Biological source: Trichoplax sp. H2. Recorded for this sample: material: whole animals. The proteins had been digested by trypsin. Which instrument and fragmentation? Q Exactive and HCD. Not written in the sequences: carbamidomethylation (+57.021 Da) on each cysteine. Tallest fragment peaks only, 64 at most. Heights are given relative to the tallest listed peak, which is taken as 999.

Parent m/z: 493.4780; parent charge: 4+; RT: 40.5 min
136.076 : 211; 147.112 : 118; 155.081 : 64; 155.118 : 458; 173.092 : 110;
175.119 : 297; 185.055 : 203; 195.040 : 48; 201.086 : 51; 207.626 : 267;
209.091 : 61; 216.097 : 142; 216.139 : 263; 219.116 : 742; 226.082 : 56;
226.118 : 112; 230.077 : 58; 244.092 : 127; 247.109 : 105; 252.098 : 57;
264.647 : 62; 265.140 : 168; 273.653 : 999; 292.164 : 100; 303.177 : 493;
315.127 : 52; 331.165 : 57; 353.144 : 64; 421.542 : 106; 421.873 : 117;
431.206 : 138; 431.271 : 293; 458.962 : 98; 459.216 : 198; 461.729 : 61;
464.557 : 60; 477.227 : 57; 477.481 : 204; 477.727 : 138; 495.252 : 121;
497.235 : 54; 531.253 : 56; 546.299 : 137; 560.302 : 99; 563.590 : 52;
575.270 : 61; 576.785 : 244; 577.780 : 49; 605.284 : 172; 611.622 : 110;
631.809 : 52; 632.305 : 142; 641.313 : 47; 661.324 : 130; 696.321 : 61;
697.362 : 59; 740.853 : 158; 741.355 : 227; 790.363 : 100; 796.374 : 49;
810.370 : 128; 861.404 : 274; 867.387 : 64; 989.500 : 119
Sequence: M(+15.99)VNEAEQYKAEDDKQR at M+1
Confidence: probable, 90%
Alternatives: none found
Chemical formula: C80H128N24O32S; Explained intensity: 72%; Cleavages seen: 11 of 15
Interpreted peaks: 136.076 = imm(Y), 173.092 = internal EA-CO, 175.119 = y1+, 201.086 = internal EA, 207.626 = y3-NH3++, 216.097 = internal NE-CO, 216.139 = y3++, 219.116 = a2+, 226.082 = internal NE-H2O, 244.092 = internal NE, 247.109 = b2+, 264.647 = y4-H2O++, 265.140 = y4-NH3++, 273.653 = y4++, 292.164 = internal YK, 303.177 = y2+, 315.127 = internal NEA, 331.165 = y5++, 431.206 = y7++, 431.271 = y3+, 477.227 = precursor-CH4SO++++, 477.481 = precursor-CH4SO++++ iso1, 477.727 = precursor-CH4SO++++ iso2, 495.252 = y8++, 497.235 = b5-CH4SO+, 546.299 = y4+, 575.270 = y14+++, 576.785 = y9++, 631.809 = y10-H2O++, 632.305 = y10-NH3++, 661.324 = y5+, 740.853 = y12++, 741.355 = y12++ iso1, 790.363 = y6+, 796.374 = y13-H2O++, 861.404 = y7+, 989.500 = y8+